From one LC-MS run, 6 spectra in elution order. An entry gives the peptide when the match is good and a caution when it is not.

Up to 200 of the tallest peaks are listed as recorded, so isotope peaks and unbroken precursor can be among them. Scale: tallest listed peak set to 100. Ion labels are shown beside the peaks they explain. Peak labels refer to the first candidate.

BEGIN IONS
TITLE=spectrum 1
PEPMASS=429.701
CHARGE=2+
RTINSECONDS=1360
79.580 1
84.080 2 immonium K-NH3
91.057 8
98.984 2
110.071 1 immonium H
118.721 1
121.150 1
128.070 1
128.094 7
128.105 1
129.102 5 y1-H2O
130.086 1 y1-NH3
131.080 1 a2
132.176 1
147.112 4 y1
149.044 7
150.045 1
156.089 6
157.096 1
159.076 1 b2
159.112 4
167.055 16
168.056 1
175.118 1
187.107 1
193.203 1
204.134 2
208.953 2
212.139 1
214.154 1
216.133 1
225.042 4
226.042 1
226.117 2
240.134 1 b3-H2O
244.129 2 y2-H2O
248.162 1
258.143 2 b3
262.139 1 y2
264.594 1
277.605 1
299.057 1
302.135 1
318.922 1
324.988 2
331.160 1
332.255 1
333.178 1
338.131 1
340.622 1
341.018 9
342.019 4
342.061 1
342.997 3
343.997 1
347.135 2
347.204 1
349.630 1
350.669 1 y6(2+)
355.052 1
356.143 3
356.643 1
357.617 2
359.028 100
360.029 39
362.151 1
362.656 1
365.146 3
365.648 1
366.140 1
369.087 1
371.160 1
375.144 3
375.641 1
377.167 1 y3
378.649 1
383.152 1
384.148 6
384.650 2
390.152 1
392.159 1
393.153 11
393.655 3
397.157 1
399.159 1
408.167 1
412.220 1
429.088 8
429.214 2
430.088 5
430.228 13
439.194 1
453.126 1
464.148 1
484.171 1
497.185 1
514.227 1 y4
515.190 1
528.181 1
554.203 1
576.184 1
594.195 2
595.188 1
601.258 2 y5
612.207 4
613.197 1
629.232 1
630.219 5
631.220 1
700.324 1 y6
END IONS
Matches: {"GTVSHDDK": "90%"}
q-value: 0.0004

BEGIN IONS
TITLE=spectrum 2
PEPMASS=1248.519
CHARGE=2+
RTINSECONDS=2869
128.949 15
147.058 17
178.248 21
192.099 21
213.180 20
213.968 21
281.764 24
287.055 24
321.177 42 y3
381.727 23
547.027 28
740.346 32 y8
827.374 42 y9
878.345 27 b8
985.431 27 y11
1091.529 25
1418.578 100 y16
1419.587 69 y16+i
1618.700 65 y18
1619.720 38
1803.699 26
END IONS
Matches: {"SSC[+71.0371]SEQNASLGDSSSSASSSASSSSK": "60%"}

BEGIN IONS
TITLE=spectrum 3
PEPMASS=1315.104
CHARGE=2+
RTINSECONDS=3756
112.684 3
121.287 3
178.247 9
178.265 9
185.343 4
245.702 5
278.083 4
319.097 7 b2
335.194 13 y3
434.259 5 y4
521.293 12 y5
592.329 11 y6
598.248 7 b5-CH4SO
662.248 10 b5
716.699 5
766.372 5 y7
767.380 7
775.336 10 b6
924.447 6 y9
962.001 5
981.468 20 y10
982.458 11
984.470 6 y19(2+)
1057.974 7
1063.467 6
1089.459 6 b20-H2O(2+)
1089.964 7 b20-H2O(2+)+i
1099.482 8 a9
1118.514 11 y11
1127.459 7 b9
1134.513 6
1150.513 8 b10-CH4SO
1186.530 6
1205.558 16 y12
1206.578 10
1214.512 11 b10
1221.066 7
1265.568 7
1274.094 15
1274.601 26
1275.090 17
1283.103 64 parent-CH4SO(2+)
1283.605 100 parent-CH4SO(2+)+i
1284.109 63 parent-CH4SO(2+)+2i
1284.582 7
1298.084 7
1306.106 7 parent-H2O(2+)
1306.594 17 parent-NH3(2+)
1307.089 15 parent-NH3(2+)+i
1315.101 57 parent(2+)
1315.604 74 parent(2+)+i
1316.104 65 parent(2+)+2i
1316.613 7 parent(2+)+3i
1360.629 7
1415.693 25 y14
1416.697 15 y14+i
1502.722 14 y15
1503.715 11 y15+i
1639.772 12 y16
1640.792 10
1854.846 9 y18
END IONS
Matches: {"[+42.0106]-M[+15.9949]ESQQLSQHSPISHGSAC[+71.0371]ASVTSK": "90%"}

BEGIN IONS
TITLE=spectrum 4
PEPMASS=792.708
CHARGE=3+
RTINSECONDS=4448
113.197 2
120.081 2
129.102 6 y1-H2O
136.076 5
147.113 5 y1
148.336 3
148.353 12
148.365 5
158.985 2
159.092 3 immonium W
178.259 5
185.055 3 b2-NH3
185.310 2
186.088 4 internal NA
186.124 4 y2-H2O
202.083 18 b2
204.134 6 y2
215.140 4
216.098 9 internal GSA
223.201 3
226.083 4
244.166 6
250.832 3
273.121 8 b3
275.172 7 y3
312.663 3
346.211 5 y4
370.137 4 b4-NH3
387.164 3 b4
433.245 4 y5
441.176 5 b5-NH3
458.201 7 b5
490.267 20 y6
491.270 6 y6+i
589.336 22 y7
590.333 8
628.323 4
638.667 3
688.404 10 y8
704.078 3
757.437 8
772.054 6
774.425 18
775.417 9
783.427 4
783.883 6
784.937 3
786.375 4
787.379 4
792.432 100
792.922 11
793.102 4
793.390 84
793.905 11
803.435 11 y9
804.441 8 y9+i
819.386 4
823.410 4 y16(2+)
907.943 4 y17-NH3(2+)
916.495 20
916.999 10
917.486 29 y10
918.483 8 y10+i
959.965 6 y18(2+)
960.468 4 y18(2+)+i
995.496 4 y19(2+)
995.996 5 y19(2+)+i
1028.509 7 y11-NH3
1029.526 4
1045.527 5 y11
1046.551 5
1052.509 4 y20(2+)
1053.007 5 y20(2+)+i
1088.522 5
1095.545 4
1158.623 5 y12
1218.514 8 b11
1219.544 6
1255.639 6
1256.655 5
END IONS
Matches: {"SNANASWKDDELQNDVVGSAAGK": "99%"}
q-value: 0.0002

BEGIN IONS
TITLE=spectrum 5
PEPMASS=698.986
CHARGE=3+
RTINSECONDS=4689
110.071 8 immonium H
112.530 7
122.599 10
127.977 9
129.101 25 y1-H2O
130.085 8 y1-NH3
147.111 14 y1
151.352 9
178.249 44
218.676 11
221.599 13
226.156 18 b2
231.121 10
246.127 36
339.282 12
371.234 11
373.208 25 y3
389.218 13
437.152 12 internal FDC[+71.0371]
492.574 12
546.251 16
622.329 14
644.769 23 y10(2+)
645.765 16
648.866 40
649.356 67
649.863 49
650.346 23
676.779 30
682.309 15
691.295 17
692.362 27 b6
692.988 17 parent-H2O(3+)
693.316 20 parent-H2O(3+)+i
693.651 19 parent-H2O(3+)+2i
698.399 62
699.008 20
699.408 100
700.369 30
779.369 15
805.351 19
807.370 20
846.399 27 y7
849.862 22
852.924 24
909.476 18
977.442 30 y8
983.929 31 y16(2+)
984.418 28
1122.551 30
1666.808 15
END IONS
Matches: {"KPTAFFDC[+71.0371]HMMVENPEK": "90%"}

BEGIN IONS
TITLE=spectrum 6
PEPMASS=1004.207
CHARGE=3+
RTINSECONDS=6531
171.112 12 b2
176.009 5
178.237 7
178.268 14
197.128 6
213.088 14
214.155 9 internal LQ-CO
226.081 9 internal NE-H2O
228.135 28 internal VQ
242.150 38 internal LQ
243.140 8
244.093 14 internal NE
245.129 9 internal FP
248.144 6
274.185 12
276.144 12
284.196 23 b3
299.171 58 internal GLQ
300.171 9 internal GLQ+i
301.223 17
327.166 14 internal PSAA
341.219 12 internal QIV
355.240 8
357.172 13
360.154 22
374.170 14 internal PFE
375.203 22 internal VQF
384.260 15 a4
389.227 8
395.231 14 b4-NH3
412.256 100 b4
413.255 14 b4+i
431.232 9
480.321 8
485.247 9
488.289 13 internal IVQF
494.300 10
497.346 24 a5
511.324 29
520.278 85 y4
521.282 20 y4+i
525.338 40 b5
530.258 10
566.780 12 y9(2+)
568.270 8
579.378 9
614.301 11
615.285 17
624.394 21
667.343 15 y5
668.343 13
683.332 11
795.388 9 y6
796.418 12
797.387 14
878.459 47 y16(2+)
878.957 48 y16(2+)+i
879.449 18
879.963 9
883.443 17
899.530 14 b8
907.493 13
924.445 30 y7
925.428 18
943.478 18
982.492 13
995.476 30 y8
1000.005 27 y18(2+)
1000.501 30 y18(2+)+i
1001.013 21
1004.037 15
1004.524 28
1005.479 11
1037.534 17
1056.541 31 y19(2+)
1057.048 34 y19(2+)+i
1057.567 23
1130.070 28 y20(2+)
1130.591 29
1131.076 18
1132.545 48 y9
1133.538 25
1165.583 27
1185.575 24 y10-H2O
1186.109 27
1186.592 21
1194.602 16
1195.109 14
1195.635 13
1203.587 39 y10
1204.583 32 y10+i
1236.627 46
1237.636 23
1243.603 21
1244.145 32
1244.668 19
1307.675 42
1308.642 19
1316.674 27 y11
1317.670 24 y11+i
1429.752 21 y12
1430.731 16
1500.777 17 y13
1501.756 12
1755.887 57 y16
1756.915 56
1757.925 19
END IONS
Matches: {"IGLQIVQFINEPSAALLAHAEQFPFEK": "99%"}
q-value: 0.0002

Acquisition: The sample: organism: Saccharomyces cerevisiae. Digestion enzyme: trypsin. How were the ions fragmented? By HCD.